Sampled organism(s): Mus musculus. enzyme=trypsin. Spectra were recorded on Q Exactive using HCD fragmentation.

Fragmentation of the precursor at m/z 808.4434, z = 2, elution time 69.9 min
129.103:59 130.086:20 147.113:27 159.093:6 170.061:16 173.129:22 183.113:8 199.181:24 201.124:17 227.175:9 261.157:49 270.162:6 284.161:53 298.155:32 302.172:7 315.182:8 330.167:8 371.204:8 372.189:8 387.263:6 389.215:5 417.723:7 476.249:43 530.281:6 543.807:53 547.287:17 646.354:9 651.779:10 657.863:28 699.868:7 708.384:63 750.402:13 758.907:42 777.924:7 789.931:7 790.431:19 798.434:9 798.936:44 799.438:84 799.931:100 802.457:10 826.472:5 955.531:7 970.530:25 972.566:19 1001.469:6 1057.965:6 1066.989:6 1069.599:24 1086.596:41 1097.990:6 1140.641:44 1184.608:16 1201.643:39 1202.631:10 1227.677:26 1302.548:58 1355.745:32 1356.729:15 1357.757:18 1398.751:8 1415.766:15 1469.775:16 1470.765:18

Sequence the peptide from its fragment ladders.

Given a precursor m/z of 808.4434 and a charge of 2+, the neutral mass equals 1614.872 Da.

Here is the y series, read from the C-terminus and starting from water plus a proton (19.018):
y1 147.113: +128.095 = K
y2 261.157: +114.044 = N
y3 389.215: +128.058 = Q
y4 476.249: +87.034 = S
y5 547.287: +71.038 = A
y6 646.354: +99.067 = V
y7 802.457: +156.103 = R
y9 972.566: +170.109 = a gap consistent with A + V, or G + L/I
y10 1086.596: +114.030 = N
y11 1201.643: +115.047 = D
y13 1415.766: +214.123 = a gap consistent with L/I + T
Gap between the last y ion and the whole peptide (MH+): 200.11 = a gap consistent with L/I + S, or T + V

For the b series, read from the N-terminus and start from a proton (1.007):
b2 201.124: +200.117 = a gap consistent with L/I + S, or T + V
b3 302.172: +101.048 = T
b5 530.281: +228.109 = a gap consistent with D + L/I, or E + V, or M + P
b 970.530: +440.249 = unidentified residues
b 1069.599: +99.069 = V
b 1140.641: +71.042 = A
b 1227.677: +87.036 = S
b 1355.745: +128.068 = Q
b 1469.775: +114.030 = N
Difference between MH+ less water and the last b ion: 128.09 = K

Given the precursor mass, the b ion at 302.172 and the y ion at 1201.643 break bonds that are 113.07 apart: L/I

Sequence with mass gaps: [gap 200.117]TLDN[gap 170.109]RVASQNK. L = Leu or Ile.

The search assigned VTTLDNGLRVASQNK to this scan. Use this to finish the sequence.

- VT: calculated 200.116, observed 200.117
- GL: calculated 170.106, observed 170.109
The peptide's calculated mass is 1614.869 Da.

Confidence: 0.99
Peak identities: 147.113 (y1) | 261.157 (y2) | 389.215 (y3) | 476.249 (y4) | 547.287 (y5) | 646.354 (y6) | 802.457 (y7) | 972.566 (y9) | 1086.596 (y10) | 543.807 (y10++) | 1201.643 (y11) | 657.863 (y12++) | 1415.766 (y13) | 708.384 (y13++) | 758.907 (y14++) | 201.124 (b2) | 302.172 (b3) | 530.281 (b5) | 970.530 (b9) | 1069.599 (b10) | 1140.641 (b11) | 1227.677 (b12) | 1355.745 (b13) | 1469.775 (b14) | 129.103 (y1-H2O) | 130.086 (y1-NH3) | 371.204 (y3-H2O) | 372.189 (y3-NH3) | 955.531 (y9-NH3) | 1184.608 (y11-NH3) | 1398.751 (y13-NH3) | 699.868 (y13-NH3++) | 750.402 (y14-NH3++) | 183.113 (b2-H2O) | 284.161 (b3-H2O) | 173.129 (a2) | 799.438 (precursor-H2O++) | 799.931 (precursor-NH3++) | 330.167 (internal-TLD)